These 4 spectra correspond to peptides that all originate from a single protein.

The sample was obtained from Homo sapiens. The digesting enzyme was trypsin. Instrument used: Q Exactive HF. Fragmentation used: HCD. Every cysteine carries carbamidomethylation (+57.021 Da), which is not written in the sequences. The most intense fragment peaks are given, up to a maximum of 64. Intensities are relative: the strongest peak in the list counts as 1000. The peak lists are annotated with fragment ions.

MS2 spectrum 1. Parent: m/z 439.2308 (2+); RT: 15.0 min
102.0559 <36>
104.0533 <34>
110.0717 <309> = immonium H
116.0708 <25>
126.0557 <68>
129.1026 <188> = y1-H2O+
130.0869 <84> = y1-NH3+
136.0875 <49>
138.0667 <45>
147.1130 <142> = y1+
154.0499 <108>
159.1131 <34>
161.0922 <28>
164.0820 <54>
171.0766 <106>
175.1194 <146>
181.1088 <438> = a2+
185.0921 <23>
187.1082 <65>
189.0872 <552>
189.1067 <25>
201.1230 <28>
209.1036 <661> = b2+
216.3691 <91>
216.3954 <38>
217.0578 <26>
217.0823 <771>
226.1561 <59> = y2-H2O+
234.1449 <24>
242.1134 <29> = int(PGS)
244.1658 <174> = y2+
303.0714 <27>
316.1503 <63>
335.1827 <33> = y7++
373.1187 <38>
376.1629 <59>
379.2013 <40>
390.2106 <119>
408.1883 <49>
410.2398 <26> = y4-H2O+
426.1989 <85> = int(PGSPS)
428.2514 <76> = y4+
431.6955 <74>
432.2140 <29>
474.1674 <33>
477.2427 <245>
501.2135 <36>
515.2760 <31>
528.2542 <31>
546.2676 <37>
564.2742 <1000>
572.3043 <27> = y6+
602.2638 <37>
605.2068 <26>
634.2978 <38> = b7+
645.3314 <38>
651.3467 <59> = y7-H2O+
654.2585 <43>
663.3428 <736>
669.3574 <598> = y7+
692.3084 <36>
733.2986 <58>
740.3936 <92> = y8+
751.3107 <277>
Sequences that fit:
* HAPGSPSPK (0.99)

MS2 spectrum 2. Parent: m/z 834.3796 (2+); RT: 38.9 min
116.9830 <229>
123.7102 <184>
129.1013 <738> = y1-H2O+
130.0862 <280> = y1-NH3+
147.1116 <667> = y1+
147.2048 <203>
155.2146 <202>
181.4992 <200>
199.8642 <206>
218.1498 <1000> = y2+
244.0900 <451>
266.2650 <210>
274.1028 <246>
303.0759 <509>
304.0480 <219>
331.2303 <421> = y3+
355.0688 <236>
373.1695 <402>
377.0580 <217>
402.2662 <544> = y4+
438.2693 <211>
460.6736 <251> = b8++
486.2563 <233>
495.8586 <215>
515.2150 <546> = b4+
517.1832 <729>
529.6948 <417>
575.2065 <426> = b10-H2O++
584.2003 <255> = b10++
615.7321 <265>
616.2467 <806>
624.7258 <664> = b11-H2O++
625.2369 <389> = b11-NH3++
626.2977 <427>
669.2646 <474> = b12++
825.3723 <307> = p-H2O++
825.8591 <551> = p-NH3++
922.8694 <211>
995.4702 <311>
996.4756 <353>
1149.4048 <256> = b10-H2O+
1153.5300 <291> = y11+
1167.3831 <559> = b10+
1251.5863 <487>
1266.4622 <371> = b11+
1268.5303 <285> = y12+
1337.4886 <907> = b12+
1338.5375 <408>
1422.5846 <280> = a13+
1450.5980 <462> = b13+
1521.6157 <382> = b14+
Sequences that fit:
* RQDDCTGSCSVALAK (0.99)

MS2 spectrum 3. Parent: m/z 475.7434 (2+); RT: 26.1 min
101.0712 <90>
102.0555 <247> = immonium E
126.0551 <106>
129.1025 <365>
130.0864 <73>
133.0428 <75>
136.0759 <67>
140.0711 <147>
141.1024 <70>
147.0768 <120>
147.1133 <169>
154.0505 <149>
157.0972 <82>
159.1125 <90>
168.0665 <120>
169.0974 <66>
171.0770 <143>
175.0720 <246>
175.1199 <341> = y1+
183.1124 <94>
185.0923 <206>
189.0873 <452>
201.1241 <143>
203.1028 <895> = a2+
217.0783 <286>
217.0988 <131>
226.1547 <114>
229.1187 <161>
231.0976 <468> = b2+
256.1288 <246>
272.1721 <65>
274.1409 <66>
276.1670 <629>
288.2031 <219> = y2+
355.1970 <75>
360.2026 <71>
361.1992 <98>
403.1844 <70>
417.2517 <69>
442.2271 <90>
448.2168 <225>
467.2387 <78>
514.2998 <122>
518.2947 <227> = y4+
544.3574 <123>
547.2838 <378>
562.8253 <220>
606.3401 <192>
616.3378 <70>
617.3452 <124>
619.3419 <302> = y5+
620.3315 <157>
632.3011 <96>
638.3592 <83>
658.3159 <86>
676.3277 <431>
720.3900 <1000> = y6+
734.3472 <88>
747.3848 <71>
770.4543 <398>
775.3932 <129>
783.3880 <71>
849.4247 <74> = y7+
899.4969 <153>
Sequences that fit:
* TETTTEIR (0.95)

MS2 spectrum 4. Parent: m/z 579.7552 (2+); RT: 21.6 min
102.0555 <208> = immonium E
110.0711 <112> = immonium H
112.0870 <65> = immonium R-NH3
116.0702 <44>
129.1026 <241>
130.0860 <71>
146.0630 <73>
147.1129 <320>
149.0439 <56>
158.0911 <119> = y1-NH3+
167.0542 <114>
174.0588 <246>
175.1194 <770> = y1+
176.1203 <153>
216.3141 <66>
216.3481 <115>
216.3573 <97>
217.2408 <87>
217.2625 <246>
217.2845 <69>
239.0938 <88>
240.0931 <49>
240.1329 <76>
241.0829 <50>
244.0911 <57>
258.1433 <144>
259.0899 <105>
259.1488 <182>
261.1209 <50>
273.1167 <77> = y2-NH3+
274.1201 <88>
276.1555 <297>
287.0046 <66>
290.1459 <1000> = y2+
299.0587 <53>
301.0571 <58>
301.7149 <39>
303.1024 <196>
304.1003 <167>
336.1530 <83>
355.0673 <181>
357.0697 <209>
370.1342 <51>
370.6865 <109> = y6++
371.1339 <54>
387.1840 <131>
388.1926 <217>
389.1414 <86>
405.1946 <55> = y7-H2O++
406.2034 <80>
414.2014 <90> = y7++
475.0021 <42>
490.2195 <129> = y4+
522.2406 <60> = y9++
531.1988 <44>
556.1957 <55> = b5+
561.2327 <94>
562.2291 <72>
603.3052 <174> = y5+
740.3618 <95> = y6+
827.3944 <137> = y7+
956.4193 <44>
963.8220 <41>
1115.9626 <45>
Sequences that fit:
* DSESHLAEDR (0.99)

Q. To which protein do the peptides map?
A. Ankyrin-2 (ANK2, Q01484).